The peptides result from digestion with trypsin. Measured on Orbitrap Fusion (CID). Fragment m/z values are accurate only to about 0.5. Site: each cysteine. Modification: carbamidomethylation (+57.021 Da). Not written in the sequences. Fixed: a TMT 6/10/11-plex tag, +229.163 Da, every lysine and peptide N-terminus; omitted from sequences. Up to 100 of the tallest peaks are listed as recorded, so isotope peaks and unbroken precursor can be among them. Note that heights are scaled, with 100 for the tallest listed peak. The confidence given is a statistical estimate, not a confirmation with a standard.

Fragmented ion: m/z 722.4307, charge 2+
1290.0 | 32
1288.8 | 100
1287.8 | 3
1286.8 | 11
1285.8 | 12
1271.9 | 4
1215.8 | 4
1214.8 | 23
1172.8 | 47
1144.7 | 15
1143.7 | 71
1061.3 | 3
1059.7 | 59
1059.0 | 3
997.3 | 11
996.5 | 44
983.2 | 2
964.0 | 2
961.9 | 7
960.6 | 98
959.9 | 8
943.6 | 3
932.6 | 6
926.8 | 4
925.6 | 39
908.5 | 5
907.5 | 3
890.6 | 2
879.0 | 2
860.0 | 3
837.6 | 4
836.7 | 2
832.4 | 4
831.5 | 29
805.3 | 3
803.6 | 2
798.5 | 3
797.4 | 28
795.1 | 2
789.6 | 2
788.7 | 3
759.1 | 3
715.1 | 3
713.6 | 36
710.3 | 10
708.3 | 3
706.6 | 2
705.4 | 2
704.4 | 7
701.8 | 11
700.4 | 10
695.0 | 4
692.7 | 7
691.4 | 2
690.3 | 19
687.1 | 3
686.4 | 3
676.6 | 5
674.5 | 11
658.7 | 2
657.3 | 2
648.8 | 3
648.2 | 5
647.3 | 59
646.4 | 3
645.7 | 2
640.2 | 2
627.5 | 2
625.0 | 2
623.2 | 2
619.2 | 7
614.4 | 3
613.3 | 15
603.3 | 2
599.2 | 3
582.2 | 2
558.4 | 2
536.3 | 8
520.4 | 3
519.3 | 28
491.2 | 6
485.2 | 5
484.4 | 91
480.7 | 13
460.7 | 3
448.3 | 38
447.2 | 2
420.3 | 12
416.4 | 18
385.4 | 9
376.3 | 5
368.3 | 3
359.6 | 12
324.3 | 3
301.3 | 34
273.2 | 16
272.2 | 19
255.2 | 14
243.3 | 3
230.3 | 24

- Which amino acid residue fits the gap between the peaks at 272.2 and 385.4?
  That is a gap of 113.2, so it matches leucine or isoleucine (L/I) (residue mass 113.1).

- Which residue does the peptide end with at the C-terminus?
  It is arginine (R).

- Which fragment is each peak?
  - y(2)-NH3, 255.2
- y(2), 272.2
- b(1), 301.3
- y(3)-NH3, 368.3
- y(3), 385.4
- a(2), 420.3
- b(2), 448.3
- y(4), 484.4
- y(4) 13C, 485.2
- b(3), 519.3
- b(3) 13C, 520.4
- y(5), 613.3
- y(5) 13C, 614.4
- b(4), 647.3
- b(4) 13C, 648.2
- b(5)-H2O, 700.4
- p-H2O++, 713.6
- y(7), 797.4
- y(7) 13C, 798.5
- b(6), 831.5
- b(6) 13C, 832.4
- y(8)-H2O, 907.5
- y(8), 925.6
- y(8) 13C, 926.8
- b(7)-NH3, 943.6
- b(7), 960.6
- y(9), 996.5
- b(8), 1059.7
- y(10), 1143.7
- y(10) 13C, 1144.7
- b(9), 1172.8

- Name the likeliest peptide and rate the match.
  AFAQALEVIPR [99%]

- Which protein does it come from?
  T-complex protein 1 subunit eta (PAPYR_10108, A0ABQ8U6R9), residues 415 to 425.

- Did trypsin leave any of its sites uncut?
  It has none.